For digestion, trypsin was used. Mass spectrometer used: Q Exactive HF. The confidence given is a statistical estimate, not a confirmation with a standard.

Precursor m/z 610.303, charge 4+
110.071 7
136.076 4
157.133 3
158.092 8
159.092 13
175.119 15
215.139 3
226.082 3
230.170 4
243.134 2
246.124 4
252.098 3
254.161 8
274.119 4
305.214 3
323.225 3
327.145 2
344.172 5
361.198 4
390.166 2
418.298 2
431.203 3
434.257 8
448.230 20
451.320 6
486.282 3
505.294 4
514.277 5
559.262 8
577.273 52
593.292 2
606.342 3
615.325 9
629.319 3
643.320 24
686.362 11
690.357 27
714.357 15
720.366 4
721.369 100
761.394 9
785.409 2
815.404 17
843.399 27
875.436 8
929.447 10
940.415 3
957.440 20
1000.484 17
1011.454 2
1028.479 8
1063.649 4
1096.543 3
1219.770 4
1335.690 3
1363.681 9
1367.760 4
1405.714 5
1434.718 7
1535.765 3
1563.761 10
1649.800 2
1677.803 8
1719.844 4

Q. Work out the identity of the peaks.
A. 175.119 (y1), 361.198 (y2), 448.230 (y3), 577.273 (y4), 690.357 (y5), 761.394 (y6), 875.436 (y7), 434.257 (b1), 505.294 (b2), 606.342 (b3), 721.369 (b4), 1363.681 (b9), 1434.718 (b10), 1563.761 (b11), 1677.803 (b12), 158.092 (y1-NH3), 344.172 (y2-NH3), 431.203 (y3-NH3), 559.262 (y4-H2O), 1335.690 (a9), 1535.765 (a11), 1649.800 (a12), 215.139 (internal IE-CO), 243.134 (internal IE), 246.124 (internal SW-CO), 254.161 (internal PR), 274.119 (internal SW), 390.166 (internal PYE), 514.277 (internal PRPY), 643.320 (internal PRPYE), 714.357 (internal PRPYEA), 136.076 (imm Y), 159.092 (imm W), 305.214 (intact tag)

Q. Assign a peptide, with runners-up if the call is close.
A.
1) (+304.21)-EATDPRPYEAENAIESWR [0.99]

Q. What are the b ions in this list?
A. b1, b2, b3, b4, b9, b10, b11 and b12.

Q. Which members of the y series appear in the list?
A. y1, y2, y3, y4, y5, y6 and y7.